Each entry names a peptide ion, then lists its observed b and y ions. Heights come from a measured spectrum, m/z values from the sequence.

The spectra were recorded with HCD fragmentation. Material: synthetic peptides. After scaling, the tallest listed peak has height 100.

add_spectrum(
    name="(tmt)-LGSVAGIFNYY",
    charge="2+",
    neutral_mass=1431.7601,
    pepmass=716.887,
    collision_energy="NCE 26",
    mz_values=[182.081, 343.254, 345.145, 459.187, 487.308, 586.376, 606.256, 657.413, 714.435, 827.519, 974.587, 1088.630, 1251.693],
    intensity_values=[3.0, 1.0, 19.0, 3.0, 2.0, 11.0, 3.0, 15.0, 51.0, 100.0, 34.0, 57.0, 3.0],
    annotation=["y1", "b1", "y2", "y3", "b3", "b4", "y4", "b5", "b6", "b7", "b8", "b9", "b10"]
)

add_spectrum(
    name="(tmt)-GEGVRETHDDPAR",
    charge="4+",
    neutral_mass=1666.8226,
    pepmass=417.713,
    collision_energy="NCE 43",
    mz_values=[172.108, 175.119, 246.156, 287.192, 343.209, 355.664, 364.716, 365.863, 404.205, 416.234, 418.206, 429.238, 442.548, 473.256, 479.761, 548.291, 572.324, 573.263, 605.804, 663.318],
    intensity_values=[4.0, 53.0, 14.0, 9.0, 100.0, 2.0, 22.0, 2.0, 3.0, 18.0, 2.0, 17.0, 3.0, 21.0, 24.0, 1.0, 8.0, 5.0, 2.0, 2.0],
    annotation=["y3++", "y1", "y2", "b1", "y3", "y6++", "b5++", "b8+++", "b9+++", "b2", "y11+++", "b6++", "b10+++", "b3", "b7++", "b8++", "b4", "y5", "b9++", "b10++"]
)

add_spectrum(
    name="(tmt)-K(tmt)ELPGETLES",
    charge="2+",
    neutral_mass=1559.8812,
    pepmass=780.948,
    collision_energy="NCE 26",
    mz_values=[235.092, 348.177, 492.318, 556.839, 587.428, 607.363, 663.905, 716.471, 728.427, 732.341, 829.555, 845.425, 1112.672, 1213.719, 1326.803],
    intensity_values=[3.0, 1.0, 3.0, 29.0, 3.0, 59.0, 61.0, 8.0, 100.0, 12.0, 15.0, 2.0, 4.0, 3.0, 1.0],
    annotation=["y2", "y3", "b5++", "b6++", "b1", "b7++", "b8++", "b2", "b9++", "y7", "b3", "y8", "b6", "b7", "b8"]
)